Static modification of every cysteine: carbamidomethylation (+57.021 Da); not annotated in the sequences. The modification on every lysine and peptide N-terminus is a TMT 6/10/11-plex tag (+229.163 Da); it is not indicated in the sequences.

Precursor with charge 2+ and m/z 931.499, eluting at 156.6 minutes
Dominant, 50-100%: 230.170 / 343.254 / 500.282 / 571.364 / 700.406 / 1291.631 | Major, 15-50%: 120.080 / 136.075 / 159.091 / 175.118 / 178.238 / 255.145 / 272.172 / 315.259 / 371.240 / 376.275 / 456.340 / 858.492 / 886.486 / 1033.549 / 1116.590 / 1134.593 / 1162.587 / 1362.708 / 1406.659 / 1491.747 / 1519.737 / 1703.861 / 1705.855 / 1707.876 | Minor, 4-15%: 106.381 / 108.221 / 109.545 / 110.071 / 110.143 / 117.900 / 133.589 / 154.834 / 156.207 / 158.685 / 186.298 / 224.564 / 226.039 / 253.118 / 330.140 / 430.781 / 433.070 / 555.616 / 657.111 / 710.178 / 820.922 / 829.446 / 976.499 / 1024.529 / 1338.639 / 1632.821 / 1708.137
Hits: {"LLDEWFTLDEVPR": 0.99}
Formula: C84[13C]4H133N18[15N]O25; Matched intensity: 71%; Bond coverage: 11 of 12; Protein: Extended synaptotagmin 2 (ESYT2, A0ABI7VRF6); Protein positions: 402-414; Taxon: Felis catus; Order taken from the database: L8-D9
What each peak is: 230.170 -> whole tag | 500.282 -> y4+ | 343.254 -> b1+ | 571.364 -> b3+ | 1291.631 -> y10+ | 700.406 -> b4+ | 1362.708 -> b9+ | 1519.737 -> y12+ | 886.486 -> b5+ | 1406.659 -> y11+ | 1162.587 -> y9+ | 371.240 -> y3+ | 315.259 -> a1+ | 120.080 -> imm(F) | 175.118 -> y1+ | 1033.549 -> b6+ | 255.145 -> y2-NH3+ | 272.172 -> y2+ | 456.340 -> b2+ | 1116.590 -> b7-H2O+ | 1491.747 -> b10+ | 858.492 -> a5+ | 159.091 -> imm(W) | 1134.593 -> b7+ | 829.446 -> y7+ | 976.499 -> y8+

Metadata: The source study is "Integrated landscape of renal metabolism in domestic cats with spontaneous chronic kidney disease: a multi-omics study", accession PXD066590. Origin (species): Felis catus. The digestion used trypsin. The data come from Orbitrap Fusion Lumos.